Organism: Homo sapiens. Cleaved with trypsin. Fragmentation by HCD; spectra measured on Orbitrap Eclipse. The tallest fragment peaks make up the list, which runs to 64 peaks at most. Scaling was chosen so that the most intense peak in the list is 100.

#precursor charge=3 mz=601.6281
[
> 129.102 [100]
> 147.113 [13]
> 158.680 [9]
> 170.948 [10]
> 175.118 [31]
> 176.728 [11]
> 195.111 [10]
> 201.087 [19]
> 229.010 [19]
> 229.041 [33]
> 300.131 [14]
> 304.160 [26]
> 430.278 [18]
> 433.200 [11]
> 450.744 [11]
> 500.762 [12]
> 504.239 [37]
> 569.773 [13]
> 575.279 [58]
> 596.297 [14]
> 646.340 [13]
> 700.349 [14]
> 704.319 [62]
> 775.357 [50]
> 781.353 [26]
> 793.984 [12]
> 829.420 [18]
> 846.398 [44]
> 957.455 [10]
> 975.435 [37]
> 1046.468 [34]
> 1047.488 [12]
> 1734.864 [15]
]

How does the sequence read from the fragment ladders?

A precursor at m/z 601.6281 with charge 3+ means a neutral mass of 1801.862 Da.

y-ion ladder, read starting at the C-terminus, from H2O plus a proton (19.018):
y1 175.118: +156.100 = R
y2 304.160: +129.042 = E
y3 433.200: +129.040 = E
y4 504.239: +71.039 = A
y5 575.279: +71.040 = A
y6 704.319: +129.040 = E
y7 775.357: +71.038 = A
y8 846.398: +71.041 = A
y9 975.435: +129.037 = E
y10 1046.468: +71.033 = A
Remainder from the last y ion to MH+: 756.40 = a gap (residues unknown)

Result: [756.40 Da]AEAAEAAEER, incomplete where a mass is shown.

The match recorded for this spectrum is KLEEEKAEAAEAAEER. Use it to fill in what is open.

- KLEEEK: calculated 756.402, observed 756.40
Peptide mass: 1801.869 Da (calculated).

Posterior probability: 0.99
Fragment matches: {"y1": 175.118, "int AE": 201.087, "y2": 304.160, "y3": 433.200, "y4": 504.239, "y5": 575.279, "y6": 704.319, "y7": 775.357, "y14^2": 781.353, "y8": 846.398, "y9": 975.435, "y10": 1046.468}